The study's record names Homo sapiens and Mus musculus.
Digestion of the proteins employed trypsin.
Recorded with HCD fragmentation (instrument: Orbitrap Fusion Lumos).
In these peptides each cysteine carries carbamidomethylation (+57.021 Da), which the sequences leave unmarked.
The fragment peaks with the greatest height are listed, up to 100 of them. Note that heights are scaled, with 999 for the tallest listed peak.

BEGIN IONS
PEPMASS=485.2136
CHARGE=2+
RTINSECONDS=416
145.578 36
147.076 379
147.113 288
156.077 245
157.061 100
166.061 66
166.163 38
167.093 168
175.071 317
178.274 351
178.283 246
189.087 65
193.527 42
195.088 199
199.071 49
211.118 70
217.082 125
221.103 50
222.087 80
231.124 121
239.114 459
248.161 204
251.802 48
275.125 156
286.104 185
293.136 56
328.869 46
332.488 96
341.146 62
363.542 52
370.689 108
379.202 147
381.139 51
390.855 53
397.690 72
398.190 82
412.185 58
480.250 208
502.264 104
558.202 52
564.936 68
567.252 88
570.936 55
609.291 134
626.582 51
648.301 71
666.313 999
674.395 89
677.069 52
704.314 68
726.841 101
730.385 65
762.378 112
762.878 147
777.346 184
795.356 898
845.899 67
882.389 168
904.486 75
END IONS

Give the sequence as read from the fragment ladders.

Precursor at m/z 485.2136 and 2+, hence neutral mass 968.413 Da.

y series, read from the C-terminus, beginning at water plus a proton (19.018):
y1 147.113: +128.095 = K
y2 248.161: +101.048 = T
y3 379.202: +131.041 = M
y4 480.250: +101.048 = T
y5 609.291: +129.041 = E
y6 666.313: +57.022 = G
y7 795.356: +129.043 = E
y8 882.389: +87.033 = S
What remains between the final y ion and the whole peptide (MH+)? 87.03 = S

SSEGETMTK is the matched peptide, and its calculated mass is 968.412 Da.

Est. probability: 99%
Peak labels: 666.31 = y6 | 795.36 = y7 | 147.08 = a2 | 175.07 = b2 | 147.11 = y1 | 480.25 = y4 | 248.16 = y2 | 286.10 = b3-H2O | 777.35 = y7-H2O | 882.39 = y8 | 379.20 = y3 | 609.29 = y5 | 217.08 = internal-SE | 157.06 = b2-H2O | 648.30 = y6-H2O | 189.09 = internal-SE-CO | 199.07 = internal-SE-H2O